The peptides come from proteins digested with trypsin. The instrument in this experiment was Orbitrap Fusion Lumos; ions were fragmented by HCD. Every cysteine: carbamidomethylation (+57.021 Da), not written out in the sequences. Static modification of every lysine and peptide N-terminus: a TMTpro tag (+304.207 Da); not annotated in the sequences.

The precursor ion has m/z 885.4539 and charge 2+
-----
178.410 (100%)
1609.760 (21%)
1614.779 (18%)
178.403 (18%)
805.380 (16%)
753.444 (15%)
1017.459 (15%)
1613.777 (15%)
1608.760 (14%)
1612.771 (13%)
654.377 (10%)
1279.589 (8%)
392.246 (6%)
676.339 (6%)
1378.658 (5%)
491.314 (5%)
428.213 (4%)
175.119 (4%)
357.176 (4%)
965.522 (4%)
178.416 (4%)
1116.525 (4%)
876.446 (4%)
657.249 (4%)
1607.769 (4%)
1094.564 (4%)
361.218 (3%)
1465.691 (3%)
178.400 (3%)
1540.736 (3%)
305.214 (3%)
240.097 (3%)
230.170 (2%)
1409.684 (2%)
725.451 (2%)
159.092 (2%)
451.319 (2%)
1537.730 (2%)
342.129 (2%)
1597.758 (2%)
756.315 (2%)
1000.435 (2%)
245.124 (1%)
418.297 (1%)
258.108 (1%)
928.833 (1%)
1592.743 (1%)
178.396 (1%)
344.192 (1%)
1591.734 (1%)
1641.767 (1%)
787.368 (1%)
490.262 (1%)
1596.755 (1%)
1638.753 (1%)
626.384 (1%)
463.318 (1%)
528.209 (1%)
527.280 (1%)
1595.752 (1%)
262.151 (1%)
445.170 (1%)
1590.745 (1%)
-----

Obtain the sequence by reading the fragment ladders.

The neutral mass is 1768.893 Da for the 2+ precursor at m/z 885.4539.

The y ions, taken from the C-terminus, build up from water plus a proton (19.018):
y1 175.119: +156.101 = R
y2 262.151: +87.032 = S
y3 361.218: +99.067 = V
y4 490.262: +129.044 = E
y5 676.339: +186.077 = W
y6 805.380: +129.041 = E
y8 1017.459: +212.079 = tentatively D + P, order unknown
y9 1116.525: +99.066 = V
y10 1279.589: +163.064 = Y
y11 1378.658: +99.069 = V
Whole peptide (MH+) minus the last y ion: 391.24 = S with the terminal +304.21

b series read N-terminus first; origin at a proton (1.007):
b1 392.246: +391.239 = S with the terminal +304.21
b2 491.314: +99.068 = V
b3 654.377: +163.063 = Y
b4 753.444: +99.067 = V
b6 965.522: +212.078 = tentatively D + P, order unknown
b7 1094.564: +129.042 = E
b9 1409.684: +315.120 = tentatively E + W, order unknown
Gap from the last b ion to MH+ - H2O: 342.21 = an unresolved gap

Combined: SVYV[gap 212.078]EWEVSR. These steps give only the mass of each gap.

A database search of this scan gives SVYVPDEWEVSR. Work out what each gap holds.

212.078 Da is PD, whose residues add up to 212.080.
The whole peptide comes to 1768.896 Da, against 1768.893 measured.

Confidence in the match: confident
Fragment ions: 175.119: y1 | 262.151: y2 | 361.218: y3 | 490.262: y4 | 676.339: y5 | 805.380: y6 | 1017.459: y8 | 1116.525: y9 | 1279.589: y10 | 1378.658: y11 | 392.246: b1 | 491.314: b2 | 654.377: b3 | 753.444: b4 | 965.522: b6 | 1094.564: b7 | 1409.684: b9 | 245.124: y2-NH3 | 344.192: y3-NH3 | 787.368: y6-H2O | 1000.435: y8-NH3 | 463.318: a2 | 626.384: a3 | 725.451: a4 | 876.446: precursor-H2O(2+) | 342.129: int(PDE) | 445.170: int(EWE) | 528.209: int(PDEW) | 657.249: int(PDEWE) | 756.315: int(PDEWEV) | 159.092: Imm-W | 305.214: tag ion